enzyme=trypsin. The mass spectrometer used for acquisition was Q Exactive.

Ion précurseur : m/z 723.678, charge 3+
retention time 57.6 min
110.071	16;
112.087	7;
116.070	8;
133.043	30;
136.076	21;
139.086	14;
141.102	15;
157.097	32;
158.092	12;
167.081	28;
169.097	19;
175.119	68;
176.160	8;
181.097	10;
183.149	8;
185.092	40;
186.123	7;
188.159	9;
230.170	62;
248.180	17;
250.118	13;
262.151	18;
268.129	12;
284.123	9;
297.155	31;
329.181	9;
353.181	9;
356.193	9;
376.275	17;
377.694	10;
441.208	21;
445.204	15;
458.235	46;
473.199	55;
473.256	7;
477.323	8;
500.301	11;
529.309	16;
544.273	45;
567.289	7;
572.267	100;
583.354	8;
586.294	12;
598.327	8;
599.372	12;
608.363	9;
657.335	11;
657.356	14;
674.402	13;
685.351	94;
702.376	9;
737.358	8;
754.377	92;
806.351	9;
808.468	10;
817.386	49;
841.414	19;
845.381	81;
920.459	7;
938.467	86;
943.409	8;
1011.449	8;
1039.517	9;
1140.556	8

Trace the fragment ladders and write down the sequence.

The precursor appears at m/z 723.678 with charge 3+; its neutral mass is 2168.012 Da.

y series (read from the C-terminus; start 19.018, water plus a proton):
y1 175.119: +156.101 = R
y 458.235: +283.116 = a gap that may be P + W (this step gives no order)
y 586.294: +128.059 = Q
y 657.335: +71.041 = A
y 754.377: +97.042 = P
y 841.414: +87.037 = S
y 938.467: +97.053 = P
y 1039.517: +101.050 = T
y 1140.556: +101.039 = T
Beyond the last y ion, up to the whole peptide (MH+): 1028.46 = a gap, left open

b ladder from the N-terminus, baseline proton = 1.007:
b1 473.199: +472.192 = Y(+79.97) with the terminal +229.16
b2 572.267: +99.068 = V
b3 685.351: +113.084 = L/I
b4 845.381: +160.030 = C(+57.02)

From b 845.381, y 1140.556 and the neutral mass: 184.09 = a gap that may be P + S (this step gives no order)

Together the steps give (tmt)-Y(ph)VLC(cam){184.09}TTPSPAQ{283.116}R, with each open stretch written as its mass. L stands for leucine or isoleucine, which have the same mass.

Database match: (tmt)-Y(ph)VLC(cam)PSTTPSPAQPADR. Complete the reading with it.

PS accounts for the 184.09 gap (calc. 184.085).
PAD accounts for the 283.116 gap (calc. 283.117).
Peptide mass: 2168.018 Da (calculated).

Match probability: 99%
Fragment assignments:
112.087: imm R-NH3
133.043: imm C(cam)
136.076: imm Y
141.102: PA-CO internal
157.097: PS-CO internal
158.092: y1-NH3
167.081: PS-H2O internal
169.097: PA internal
175.119: y1
181.097: y3++
185.092: PS internal
230.170: tag ion
284.123: PAD internal
297.155: PAQ internal
353.181: PSPA internal
377.694: y7++
441.208: y4-NH3
445.204: a1
458.235: y4
473.199: b1
544.273: a2
572.267: b2
586.294: y5
657.335: y6
657.356: a3
685.351: b3
737.358: y7-NH3
754.377: y7
817.386: a4
841.414: y8
845.381: b4
920.459: y9-H2O
938.467: y9
1011.449: b6-H2O
1039.517: y10
1140.556: y11